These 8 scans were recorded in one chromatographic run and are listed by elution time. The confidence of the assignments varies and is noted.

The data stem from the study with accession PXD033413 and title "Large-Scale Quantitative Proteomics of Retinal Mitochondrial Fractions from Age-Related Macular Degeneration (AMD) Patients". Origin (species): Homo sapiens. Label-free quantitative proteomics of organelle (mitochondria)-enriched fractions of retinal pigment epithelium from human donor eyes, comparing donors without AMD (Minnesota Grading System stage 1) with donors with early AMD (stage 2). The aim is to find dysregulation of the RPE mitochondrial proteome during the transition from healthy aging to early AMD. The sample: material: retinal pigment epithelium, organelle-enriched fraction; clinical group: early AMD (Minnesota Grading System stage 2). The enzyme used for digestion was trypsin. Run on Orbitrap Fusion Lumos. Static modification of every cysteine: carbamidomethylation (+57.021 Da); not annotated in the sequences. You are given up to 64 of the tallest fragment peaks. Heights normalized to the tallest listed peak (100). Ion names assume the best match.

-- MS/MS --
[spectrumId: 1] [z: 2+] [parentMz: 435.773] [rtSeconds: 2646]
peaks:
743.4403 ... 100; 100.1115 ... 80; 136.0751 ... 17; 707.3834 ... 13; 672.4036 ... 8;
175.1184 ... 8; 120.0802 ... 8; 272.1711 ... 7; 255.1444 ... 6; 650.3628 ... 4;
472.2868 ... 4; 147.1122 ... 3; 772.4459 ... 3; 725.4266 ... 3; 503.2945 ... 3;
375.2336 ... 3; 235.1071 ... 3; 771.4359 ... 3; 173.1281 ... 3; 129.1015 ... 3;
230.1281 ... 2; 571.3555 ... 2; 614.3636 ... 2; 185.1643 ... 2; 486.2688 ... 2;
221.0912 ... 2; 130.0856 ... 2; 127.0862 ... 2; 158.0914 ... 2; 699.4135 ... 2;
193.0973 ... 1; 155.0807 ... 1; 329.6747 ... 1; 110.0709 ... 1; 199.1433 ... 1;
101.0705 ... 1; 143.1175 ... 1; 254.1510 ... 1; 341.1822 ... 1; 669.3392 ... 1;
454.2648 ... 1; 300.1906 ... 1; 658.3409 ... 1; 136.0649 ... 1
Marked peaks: 175.12 y1 +R, 375.23 y3 +LS, 472.29 y4 +P, 272.17 y5++ +A, 158.09 y1-NH3
Best candidate: TLLAPLSR
ID confidence: about even

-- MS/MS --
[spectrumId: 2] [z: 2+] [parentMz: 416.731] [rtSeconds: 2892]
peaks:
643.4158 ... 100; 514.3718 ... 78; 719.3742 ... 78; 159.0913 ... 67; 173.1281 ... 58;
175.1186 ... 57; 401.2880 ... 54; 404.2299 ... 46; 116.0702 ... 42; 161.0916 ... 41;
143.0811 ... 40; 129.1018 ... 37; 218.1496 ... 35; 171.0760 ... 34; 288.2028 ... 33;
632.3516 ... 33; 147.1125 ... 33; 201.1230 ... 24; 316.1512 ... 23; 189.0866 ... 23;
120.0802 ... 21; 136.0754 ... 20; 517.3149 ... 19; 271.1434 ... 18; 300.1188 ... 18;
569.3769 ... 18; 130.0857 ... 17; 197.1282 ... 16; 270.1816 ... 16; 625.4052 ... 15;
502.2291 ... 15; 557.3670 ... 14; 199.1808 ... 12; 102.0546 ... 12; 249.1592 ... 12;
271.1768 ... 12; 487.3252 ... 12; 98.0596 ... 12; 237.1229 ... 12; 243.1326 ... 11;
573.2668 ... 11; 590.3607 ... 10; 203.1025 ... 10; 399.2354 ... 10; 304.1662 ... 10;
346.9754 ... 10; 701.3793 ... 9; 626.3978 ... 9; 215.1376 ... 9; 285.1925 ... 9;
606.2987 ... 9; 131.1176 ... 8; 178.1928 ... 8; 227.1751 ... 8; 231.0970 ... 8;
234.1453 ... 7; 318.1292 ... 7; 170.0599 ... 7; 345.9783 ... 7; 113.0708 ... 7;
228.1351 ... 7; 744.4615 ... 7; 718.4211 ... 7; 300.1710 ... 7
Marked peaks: 147.11 y1 +K, 218.15 y2 +A, 404.23 y3 +W, 517.31 y4 +I, 632.35 y5 +D, 719.37 y6 +S, 201.12 b2 +LS, 316.15 b3 +D, 129.10 y1-H2O, 130.09 y1-NH3, 173.13 a2, 502.23 internal SDIW, 159.09 Imm-W
Best candidate: LSDIWAK
ID confidence: highly likely
Calculated mass: 831.4491 Da | Stretches of unproven order: none

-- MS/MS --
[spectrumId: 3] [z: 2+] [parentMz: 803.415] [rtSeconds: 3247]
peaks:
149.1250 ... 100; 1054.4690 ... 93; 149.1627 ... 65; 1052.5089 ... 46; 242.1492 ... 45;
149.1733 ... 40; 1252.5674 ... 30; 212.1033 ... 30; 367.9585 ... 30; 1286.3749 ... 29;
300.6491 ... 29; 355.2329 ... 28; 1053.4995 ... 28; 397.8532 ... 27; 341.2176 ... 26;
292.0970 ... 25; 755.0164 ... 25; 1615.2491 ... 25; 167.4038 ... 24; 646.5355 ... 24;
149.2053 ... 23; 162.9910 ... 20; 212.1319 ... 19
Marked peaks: -
Best candidate: none found

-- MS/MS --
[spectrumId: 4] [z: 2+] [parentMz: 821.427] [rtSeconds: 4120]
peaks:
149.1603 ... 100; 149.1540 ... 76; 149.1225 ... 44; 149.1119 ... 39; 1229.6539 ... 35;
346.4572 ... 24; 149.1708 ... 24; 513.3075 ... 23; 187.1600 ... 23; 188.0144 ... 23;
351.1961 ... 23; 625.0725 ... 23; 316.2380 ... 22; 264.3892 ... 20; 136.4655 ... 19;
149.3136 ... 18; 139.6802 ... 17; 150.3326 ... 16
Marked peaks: -
Best candidate: none found

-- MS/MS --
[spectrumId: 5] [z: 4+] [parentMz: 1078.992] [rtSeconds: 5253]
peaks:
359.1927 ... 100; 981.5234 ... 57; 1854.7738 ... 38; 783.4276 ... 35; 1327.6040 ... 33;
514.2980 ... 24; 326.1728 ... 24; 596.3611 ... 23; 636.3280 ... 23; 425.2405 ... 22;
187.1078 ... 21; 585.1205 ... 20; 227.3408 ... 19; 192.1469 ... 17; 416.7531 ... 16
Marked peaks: -
Best candidate: no reliable match

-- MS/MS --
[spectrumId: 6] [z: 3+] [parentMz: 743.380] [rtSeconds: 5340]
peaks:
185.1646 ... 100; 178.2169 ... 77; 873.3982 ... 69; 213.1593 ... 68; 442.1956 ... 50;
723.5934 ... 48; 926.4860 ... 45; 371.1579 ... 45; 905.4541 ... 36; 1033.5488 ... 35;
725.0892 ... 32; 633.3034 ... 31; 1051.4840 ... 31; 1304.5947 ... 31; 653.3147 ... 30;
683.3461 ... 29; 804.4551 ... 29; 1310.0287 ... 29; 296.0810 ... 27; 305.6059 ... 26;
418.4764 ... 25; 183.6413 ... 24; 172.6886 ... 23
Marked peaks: -
Best candidate: unknown

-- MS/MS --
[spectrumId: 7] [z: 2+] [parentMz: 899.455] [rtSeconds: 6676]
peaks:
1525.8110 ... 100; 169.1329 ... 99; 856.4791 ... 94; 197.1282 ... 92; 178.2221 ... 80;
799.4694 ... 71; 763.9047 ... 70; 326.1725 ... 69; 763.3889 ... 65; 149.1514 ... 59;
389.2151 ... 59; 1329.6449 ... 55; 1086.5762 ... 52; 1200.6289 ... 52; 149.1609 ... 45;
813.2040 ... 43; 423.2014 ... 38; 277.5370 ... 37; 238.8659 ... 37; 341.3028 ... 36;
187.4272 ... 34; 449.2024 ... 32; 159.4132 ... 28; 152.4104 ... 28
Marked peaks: 389.22 y3 +NQK, 799.47 y7, 856.48 y8 +G, 1086.58 y10 +TE, 1200.63 y11 +N, 1329.64 y12 +E, 1525.81 y14 +PV, 763.39 y14++, 326.17 internal PVE
Best candidate: (ac)-MVPVENTEGPSLLNQK
ID confidence: highly likely
Calculated mass: 1796.8979 Da | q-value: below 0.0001 | Taxon: Homo sapiens | Stretches of unproven order: M1-V2, P3-V4, T7-E8, P10-L13, N14-K16

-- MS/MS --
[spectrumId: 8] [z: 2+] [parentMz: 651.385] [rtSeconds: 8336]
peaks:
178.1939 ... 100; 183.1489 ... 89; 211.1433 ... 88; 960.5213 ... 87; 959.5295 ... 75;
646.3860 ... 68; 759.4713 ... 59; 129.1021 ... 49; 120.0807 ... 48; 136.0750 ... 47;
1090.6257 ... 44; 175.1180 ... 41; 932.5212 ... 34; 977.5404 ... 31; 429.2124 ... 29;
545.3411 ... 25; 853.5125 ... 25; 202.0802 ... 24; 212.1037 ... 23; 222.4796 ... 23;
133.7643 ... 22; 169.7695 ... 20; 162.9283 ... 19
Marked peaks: -
Best candidate: unknown